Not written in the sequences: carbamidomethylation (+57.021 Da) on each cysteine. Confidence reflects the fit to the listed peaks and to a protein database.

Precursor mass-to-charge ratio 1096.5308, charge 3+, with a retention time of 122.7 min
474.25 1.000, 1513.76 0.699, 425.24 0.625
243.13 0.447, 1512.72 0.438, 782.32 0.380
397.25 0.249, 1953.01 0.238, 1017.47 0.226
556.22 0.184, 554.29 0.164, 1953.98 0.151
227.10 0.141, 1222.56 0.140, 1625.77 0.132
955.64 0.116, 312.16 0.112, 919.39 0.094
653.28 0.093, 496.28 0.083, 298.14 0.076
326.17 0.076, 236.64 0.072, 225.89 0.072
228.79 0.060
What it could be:
#1 (-17.03)-QSILEPEPEAEEPVMLPLDAVVDDDVPTEK, probability 0.60
Fragment assignments: y4 = 474.25 | b4 = 425.24 | int(LE) = 243.13 | y14 = 1512.72 | y18 = 1953.01 | y9 = 1017.47 | int(PEAEE) = 556.22 | b5 = 554.29 | int(EP) = 227.10 | b3 = 312.16 | int(PEPEAE) = 653.28 | int(PEA) = 298.14 | int(EPV) = 326.17

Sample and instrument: This one is from Sordaria macrospora. Sample conditions: strain: R19027 (wild type); genotype: wild type; genome: PRJNA391581; material: mycelium; time: 7 days; medium: BMM liquid medium; method: trypsin digestion, pH 8. Proteolysis was carried out with trypsin.